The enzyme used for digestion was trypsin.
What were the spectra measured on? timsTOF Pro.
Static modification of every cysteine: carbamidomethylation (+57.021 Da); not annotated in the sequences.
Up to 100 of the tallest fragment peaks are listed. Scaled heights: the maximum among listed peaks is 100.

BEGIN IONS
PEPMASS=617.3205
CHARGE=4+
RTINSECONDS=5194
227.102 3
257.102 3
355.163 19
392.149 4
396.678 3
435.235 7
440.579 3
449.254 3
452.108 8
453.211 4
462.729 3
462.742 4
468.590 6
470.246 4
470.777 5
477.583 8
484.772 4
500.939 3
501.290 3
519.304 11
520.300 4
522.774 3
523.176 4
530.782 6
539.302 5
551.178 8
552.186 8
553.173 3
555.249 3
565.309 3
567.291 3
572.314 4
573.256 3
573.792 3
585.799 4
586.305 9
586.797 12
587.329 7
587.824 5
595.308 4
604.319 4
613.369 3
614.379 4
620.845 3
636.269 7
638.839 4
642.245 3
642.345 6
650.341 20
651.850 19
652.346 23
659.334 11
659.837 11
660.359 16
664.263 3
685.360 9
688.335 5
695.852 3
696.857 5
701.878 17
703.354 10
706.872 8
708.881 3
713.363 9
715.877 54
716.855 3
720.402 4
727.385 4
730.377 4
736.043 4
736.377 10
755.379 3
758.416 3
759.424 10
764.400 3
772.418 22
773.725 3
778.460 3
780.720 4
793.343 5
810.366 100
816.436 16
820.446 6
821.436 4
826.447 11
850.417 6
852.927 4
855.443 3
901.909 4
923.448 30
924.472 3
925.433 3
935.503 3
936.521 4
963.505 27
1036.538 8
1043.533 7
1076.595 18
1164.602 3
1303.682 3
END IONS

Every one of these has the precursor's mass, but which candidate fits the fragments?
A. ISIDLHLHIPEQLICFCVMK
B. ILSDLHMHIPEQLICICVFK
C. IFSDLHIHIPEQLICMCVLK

IFSDLHIHIPEQLICMCVLK, choice C.

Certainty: high, 99%
Assignments:
| m/z | ion |
|---|---|
| 810.366 | y6 |
| 715.877 | b12^2 |
| 923.448 | y7 |
| 963.505 | b8 |
| 652.346 | b11^2 isotope |
| 772.418 | b13^2 |
| 650.341 | y5 |
| 651.850 | b11^2 |
| 355.163 | int. PEQ |
| 1076.595 | b9 |
| 826.447 | b7 |
| 519.304 | y4 |
| 736.377 | b18^3 |
| 703.354 | b17^3 |
| 713.363 | b6 |
| 477.583 | b12^3 |
| 452.108 | int. CMC |
| 1036.538 | y8 |
| 706.872 | b12-H2O^2 |
| 551.178 | int. CMCV |
| 587.329 | b10^2 |
| 820.446 | b14-NH3^2 |
| 793.343 | y6-NH3 |
| 736.043 | y18^3 |
| 453.211 | int. SDLH |
| 227.102 | int. PE |
| 695.852 | y11^2 |
| 1164.602 | y9 |
| 501.290 | y4-H2O |